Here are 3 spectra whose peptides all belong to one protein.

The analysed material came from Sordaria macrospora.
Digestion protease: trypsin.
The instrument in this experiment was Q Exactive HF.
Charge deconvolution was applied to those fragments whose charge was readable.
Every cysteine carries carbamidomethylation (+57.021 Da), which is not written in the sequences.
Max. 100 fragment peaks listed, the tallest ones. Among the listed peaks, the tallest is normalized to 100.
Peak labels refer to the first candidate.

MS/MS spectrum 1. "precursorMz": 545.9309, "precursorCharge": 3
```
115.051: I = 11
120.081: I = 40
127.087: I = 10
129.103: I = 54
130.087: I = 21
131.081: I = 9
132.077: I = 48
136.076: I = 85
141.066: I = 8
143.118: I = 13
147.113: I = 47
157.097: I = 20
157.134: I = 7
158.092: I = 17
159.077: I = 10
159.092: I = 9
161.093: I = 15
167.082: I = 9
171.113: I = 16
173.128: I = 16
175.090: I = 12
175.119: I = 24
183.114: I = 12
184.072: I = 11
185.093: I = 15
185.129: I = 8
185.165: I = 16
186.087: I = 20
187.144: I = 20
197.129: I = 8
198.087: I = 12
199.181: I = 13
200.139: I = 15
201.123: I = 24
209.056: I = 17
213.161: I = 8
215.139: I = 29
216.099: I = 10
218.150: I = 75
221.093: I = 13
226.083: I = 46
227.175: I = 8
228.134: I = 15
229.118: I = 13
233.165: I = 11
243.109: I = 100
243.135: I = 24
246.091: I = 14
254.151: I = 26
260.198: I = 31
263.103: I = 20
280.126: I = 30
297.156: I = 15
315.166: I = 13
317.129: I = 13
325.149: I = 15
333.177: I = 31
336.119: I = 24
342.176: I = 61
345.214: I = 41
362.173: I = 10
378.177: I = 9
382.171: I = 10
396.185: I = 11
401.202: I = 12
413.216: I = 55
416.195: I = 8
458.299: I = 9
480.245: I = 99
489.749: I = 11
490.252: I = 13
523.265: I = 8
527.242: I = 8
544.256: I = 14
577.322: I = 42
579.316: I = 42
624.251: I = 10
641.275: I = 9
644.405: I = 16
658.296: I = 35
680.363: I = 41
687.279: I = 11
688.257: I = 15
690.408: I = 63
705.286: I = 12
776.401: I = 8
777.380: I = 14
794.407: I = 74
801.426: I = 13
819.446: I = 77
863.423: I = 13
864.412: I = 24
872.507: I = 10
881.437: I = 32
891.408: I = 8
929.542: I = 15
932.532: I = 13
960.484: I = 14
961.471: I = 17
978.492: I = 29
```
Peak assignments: 147.113 y1 +K; 218.150 y2 +A; 333.177 y3 +D; 480.245 y4 +F; 579.316 y5 +V; 680.363 y6 +T; 794.407 y7 +N; 881.437 y8 +S; 978.492 y9 +P; 489.749 y9²⁺; 243.109 b2 +NQ; 342.176 b3 +V; 413.216 b4 +A; 544.256 b5 +M; 658.296 b6 +N; 129.103 y1-H2O; 130.087 y1-NH3; 200.139 y2-H2O; 201.123 y2-NH3; 315.166 y3-H2O; 776.401 y7-H2O; 777.380 y7-NH3; 863.423 y8-H2O; 864.412 y8-NH3; 960.484 y9-H2O; 961.471 y9-NH3; 226.083 b2-NH3; 325.149 b3-NH3; 396.185 b4-NH3; 641.275 b6-NH3; 143.118 internal VA-CO; 157.097 internal PS-CO; 167.082 internal PS-H2O; 171.113 internal VA; 185.093 internal PS; 198.087 internal NT-H2O; 216.099 internal NT; 228.134 internal QV; 246.091 internal MN; 263.103 internal FD; 317.129 internal AMN; 362.173 internal VFD; 416.195 internal VAMN; 120.081 imm(F); 490.252 y9²⁺ 13C
Matches:
1. NQVAMNPSNTVFDAK: confident, 99%

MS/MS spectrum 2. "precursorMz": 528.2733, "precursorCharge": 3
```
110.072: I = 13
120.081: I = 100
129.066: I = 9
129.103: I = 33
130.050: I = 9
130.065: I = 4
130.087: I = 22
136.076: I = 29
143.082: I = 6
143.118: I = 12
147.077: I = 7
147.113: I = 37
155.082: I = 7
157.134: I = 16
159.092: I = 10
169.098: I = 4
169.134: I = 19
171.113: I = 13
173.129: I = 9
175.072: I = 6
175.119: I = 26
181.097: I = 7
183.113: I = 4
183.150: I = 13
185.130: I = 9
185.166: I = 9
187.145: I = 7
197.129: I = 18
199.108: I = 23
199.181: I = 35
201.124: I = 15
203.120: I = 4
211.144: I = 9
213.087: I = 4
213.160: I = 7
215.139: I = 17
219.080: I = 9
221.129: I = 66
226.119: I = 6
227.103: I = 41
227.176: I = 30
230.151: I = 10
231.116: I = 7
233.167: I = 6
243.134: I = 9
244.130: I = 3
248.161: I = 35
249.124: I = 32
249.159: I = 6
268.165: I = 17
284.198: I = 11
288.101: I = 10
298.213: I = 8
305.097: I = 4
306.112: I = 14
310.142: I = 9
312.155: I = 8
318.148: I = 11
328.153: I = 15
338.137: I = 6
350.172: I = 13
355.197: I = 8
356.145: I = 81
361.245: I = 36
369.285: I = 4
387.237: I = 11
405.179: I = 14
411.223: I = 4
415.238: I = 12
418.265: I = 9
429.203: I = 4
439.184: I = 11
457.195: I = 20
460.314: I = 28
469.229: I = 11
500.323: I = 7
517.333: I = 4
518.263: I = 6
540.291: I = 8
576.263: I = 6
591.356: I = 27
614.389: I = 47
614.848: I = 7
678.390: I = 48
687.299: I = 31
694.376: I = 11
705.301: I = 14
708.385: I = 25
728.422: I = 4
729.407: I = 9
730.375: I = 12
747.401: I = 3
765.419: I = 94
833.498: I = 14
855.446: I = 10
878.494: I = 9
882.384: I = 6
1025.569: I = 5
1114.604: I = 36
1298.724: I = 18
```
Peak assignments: 147.113 y1 +K; 248.161 y2 +T; 361.245 y3 +L; 460.314 y4 +V; 591.356 y5 +M; 678.390 y6 +S; 765.419 y7 +S; 878.494 y8 +I; 249.124 b2 +TF; 350.172 b3 +T; 576.263 b5 +PE; 129.103 y1-H2O; 130.087 y1-NH3; 230.151 y2-H2O; 747.401 y7-H2O; 231.116 b2-H2O; 687.299 b6-H2O; 221.129 a2; 288.101 internal SSM-H2O; 306.112 internal SSM; 310.142 internal TPE-H2O; 318.148 internal SMV; 328.153 internal TPE; 338.137 internal PEE-H2O; 356.145 internal PEE; 405.179 internal SSMV; 457.195 internal TPEE; 469.229 internal PEEI; 120.081 imm(F)
Matches:
1. TFTPEEISSMVLTK: confident, 99%

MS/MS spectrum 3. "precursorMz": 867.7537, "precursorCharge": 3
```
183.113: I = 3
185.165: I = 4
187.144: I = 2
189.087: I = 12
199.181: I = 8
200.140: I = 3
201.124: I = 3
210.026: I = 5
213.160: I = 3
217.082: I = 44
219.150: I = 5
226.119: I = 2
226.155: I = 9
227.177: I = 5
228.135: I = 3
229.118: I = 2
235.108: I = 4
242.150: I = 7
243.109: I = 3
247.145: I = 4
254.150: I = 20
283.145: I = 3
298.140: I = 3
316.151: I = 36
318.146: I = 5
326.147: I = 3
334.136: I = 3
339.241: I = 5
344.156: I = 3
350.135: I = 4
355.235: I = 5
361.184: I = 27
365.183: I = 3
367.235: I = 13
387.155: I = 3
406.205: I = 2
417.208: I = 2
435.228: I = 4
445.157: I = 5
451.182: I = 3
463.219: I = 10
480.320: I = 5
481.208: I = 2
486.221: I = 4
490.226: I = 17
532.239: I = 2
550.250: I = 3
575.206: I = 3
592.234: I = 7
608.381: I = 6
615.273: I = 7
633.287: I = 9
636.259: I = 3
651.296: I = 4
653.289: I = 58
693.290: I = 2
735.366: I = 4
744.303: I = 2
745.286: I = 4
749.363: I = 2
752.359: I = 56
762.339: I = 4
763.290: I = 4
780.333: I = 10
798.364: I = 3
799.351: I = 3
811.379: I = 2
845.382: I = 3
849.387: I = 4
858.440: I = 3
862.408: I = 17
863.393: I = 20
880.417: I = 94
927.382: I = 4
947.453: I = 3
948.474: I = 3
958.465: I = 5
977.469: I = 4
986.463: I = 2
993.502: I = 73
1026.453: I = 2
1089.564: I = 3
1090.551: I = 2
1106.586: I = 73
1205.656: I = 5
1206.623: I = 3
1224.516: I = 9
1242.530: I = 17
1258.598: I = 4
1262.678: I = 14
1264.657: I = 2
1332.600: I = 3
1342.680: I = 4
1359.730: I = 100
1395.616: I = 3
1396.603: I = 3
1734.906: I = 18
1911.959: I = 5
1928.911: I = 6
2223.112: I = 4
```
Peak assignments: 361.184 y3 +GER; 490.226 y4 +E; 653.289 y5 +Y; 752.359 y6 +V; 880.417 y7 +Q; 993.502 y8 +I; 1106.586 y9 +L; 1205.656 y10 +V; 1262.678 y11 +G; 1359.730 y12 +P; 217.082 b2 +SE; 316.151 b3 +V; 463.219 b4 +F; 550.250 b5 +S; 651.296 b6 +T; 798.364 b7 +F; 1242.530 b11; 1396.603 b13 +PG; 344.156 y3-NH3; 636.259 y5-NH3; 318.146 y5-H2O²⁺; 862.408 y7-H2O; 863.393 y7-NH3; 1089.564 y9-NH3; 298.140 b3-H2O; 532.239 b5-H2O; 633.287 b6-H2O; 1224.516 b11-H2O; 189.087 a2; 185.165 internal VL-CO; 199.181 internal LI-CO; 200.140 internal QV-CO; 201.124 internal EV-CO; 213.160 internal VL; 219.150 internal VF-CO; 226.119 internal QP; 227.177 internal LI; 228.135 internal QV; 229.118 internal EV; 235.108 internal FS; 242.150 internal IQ; 243.109 internal NQ; 247.145 internal VF; 254.150 internal PGV; 350.135 internal FSD; 355.235 internal LIQ; 367.235 internal PGVL; 451.182 internal TFSD; 480.320 internal PGVLI; 608.381 internal PGVLIQ
Matches:
1. SEVFSTFSDNQPGVLIQVYEGER: confident, 99%

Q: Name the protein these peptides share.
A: Heat shock protein 70 (SMACR_08900, A0A8S8ZGZ7).

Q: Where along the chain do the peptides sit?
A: NQVAMNPSNTVFDAK (55-69), TFTPEEISSMVLTK (111-124), SEVFSTFSDNQPGVLIQVYEGER (424-446).

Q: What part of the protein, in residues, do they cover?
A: 8% of the protein: 52 of 647 residues.